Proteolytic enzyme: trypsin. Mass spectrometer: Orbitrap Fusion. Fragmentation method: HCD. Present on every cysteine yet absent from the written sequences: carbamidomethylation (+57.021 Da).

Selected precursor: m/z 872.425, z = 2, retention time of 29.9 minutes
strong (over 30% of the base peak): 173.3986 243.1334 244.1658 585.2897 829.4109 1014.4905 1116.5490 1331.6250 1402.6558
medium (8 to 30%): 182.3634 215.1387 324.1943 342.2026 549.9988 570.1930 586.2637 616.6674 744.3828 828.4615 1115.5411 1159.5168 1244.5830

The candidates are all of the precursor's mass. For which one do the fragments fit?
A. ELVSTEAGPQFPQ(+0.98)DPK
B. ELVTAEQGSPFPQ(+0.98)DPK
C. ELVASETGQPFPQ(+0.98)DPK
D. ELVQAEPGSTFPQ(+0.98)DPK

Final answer: C, ELVASETGQPFPQ(+0.98)DPK. The number of matched b and y ions is 6 for A, 6 for B, 10 for C and 5 for D.

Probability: 0.95
Peaks accounted for:
244.17 → y2
585.29 → y5
829.41 → y7
1014.49 → y9
1115.54 → y10
1244.58 → y11
1331.63 → y12
1402.66 → y13
243.13 → b2
342.20 → b3
324.19 → b3-H2O
215.14 → a2
1116.55 → y10 iso1